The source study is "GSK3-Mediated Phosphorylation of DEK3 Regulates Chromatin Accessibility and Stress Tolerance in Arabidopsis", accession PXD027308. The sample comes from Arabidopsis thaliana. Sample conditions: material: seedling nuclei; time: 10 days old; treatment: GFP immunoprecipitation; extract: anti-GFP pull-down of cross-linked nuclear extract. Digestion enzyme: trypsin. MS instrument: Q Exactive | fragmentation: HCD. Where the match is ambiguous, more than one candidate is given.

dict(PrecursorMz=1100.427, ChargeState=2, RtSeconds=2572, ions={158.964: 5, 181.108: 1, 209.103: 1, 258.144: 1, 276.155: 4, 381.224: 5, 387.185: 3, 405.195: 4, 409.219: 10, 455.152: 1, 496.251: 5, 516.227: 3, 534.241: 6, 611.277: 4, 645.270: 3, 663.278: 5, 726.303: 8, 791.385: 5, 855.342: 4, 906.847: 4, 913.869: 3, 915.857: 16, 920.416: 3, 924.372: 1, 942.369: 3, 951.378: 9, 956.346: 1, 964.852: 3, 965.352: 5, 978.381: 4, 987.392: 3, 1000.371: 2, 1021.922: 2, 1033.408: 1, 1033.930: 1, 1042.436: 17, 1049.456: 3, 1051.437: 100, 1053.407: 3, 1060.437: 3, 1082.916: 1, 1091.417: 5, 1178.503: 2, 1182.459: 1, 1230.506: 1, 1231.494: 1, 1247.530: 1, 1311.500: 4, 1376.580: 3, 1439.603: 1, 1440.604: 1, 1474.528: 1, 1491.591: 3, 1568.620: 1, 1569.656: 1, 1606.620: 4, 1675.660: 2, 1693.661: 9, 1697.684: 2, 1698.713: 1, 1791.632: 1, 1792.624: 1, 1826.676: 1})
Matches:
#1 SLAHSDDES[Phospho]EEEKEEEEK, very high, 99%
Modifications: phosphorylation on S9 | Chemical formula: C84H131N22O45P | Bond coverage: 15 of 17 | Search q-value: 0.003 | Measured neutral mass: 2198.839 Da | Residues the ladder does not order: S1-L2, E17-K18
Fragment ions: p-H3PO4^2+ at 1051.437, y15-H3PO4^2+ at 915.857, b4 at 409.219, y14-H3PO4 at 1693.661, y16-H3PO4^2+ at 951.378, b7 at 726.303, y4 at 534.241, y6 at 791.385, a4 at 381.224, y5 at 663.278, p-H2O^2+ at 1091.417, b5 at 496.251, y15^2+ M+1 at 965.352, b17-H3PO4^2+ at 978.381, b6 at 611.277, b12-H3PO4 at 1311.500, b8 at 855.342, y2 at 276.155, y3 at 405.195, y13-H3PO4 at 1606.620, y7 at 920.416, y5-H2O at 645.270, y15^2+ at 964.852, y3-H2O at 387.185, y4-H2O at 516.227, y11-H3PO4 at 1376.580, y8 at 1049.456, b16-H3PO4^2+ at 913.869, y12-H3PO4 at 1491.591, b10-H3PO4 at 1053.407, y9 at 1178.503, y16^2+ at 1000.371, b15-H3PO4 at 1697.684, b13-H3PO4 M+1 at 1440.604, y14 M+1 at 1792.624, y2-H2O at 258.144, b11-H3PO4 at 1182.459, internal AH-CO at 181.108, internal AH at 209.103, b14-H3PO4 at 1568.620, b9-H3PO4 at 924.372, y10-H3PO4 at 1247.530, y14 at 1791.632, y11 at 1474.528, internal HSDD at 455.152, y15-NH3^2+ at 956.346, b13-H3PO4 at 1439.603